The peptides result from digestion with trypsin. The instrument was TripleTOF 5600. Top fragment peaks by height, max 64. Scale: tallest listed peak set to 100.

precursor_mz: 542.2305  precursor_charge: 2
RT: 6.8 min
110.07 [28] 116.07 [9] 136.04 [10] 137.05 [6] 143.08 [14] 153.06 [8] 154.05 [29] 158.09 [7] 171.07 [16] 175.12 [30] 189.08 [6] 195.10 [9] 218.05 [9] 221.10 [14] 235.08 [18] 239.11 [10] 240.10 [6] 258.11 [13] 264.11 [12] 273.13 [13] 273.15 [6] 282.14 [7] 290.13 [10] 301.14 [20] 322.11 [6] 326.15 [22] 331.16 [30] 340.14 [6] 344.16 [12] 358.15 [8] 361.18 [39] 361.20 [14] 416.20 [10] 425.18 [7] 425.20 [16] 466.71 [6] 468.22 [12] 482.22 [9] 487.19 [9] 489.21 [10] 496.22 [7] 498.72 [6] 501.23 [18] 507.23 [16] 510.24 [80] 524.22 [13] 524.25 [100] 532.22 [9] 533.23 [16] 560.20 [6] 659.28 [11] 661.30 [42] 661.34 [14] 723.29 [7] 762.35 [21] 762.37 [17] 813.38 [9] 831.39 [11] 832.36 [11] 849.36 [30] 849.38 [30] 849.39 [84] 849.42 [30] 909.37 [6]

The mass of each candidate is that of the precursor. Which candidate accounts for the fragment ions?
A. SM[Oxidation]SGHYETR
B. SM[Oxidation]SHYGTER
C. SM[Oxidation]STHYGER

C = SM[Oxidation]STHYGER.

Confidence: almost certain, 99%
Annotation: y_4 at 524.25 | precursor-CH4SO++ at 510.24 | y_5 at 661.30 | y_3 at 361.18 | y_5++ at 331.16 | y_7 at 849.38 | y_1 at 175.12 | imm H at 110.07 | y_6 at 762.35 | b_2 at 235.08 | y_7++ at 425.20 | precursor-H2O++ at 533.23 | y_4-NH3 at 507.23 | y_7-H2O at 831.39 | y_7-NH3 at 832.36 | b_6-CH4SO at 659.28 | int(STHY) at 489.21 | y_7-H2O++ at 416.20 | int(TH) at 239.11 | y_1-NH3 at 158.09 | b_6 at 723.29 | b_3 at 322.11 | y_8++ at 498.72 | b_5 at 560.20